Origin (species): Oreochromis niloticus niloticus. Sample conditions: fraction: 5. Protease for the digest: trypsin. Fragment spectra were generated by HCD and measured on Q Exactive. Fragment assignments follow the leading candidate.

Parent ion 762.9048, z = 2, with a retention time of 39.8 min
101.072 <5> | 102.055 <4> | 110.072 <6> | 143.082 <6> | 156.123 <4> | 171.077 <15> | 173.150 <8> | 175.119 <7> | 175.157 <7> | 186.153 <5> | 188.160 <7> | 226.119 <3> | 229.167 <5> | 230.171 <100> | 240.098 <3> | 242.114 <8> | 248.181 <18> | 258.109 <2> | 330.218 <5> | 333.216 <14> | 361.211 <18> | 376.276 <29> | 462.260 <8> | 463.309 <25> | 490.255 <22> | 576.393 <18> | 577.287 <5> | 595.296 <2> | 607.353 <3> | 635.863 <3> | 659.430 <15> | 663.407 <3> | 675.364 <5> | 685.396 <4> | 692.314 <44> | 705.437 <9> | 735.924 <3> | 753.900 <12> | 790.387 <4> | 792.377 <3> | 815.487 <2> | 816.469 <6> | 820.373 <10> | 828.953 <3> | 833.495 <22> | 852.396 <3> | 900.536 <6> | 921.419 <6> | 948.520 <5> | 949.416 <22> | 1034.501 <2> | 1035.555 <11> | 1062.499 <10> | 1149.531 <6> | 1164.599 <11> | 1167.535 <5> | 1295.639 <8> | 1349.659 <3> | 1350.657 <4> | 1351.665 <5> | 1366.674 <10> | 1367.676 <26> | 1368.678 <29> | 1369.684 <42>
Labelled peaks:
| m/z | ion |
|---|---|
| 230.171 | intact tag |
| 692.314 | b4 |
| 376.276 | y1 |
| 463.309 | y2 |
| 490.255 | b2 |
| 833.495 | y5 |
| 949.416 | b6 |
| 576.393 | y3 |
| 361.211 | b1 |
| 333.216 | a1 |
| 753.900 | precursor-18^2 |
| 1035.555 | y7 |
| 1164.599 | y8 |
| 820.373 | b5 |
| 1062.499 | b7 |
| 705.437 | y4 |
| 462.260 | a2 |
| 921.419 | a6 |
| 1149.531 | b8 |
| 816.469 | y5-17 |
| 577.287 | b3 |
| 101.072 | imm(Q) |
| 948.520 | y6 |
| 102.055 | imm(E) |
| 240.098 | QE-18 internal |
| 792.377 | a5 |
| 258.109 | QE internal |
| 815.487 | y5-18 |
| 1034.501 | a7 |
Matches:
- [+229.1629]-MESDQELSK[+229.1629] (99%)
PTMs: a TMT 6/10/11-plex tag on the N-terminus and a TMT 6/10/11-plex tag on K9; Calculated mass: 1523.7907 Da; Precursor mass error: +2.8 ppm; Intensity explained: 60%; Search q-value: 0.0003; Protein match: U5 small nuclear ribonucleoprotein 200 kDa helicase (SNRNP200, I3JX75); Species: Oreochromis niloticus; Order taken from the database: none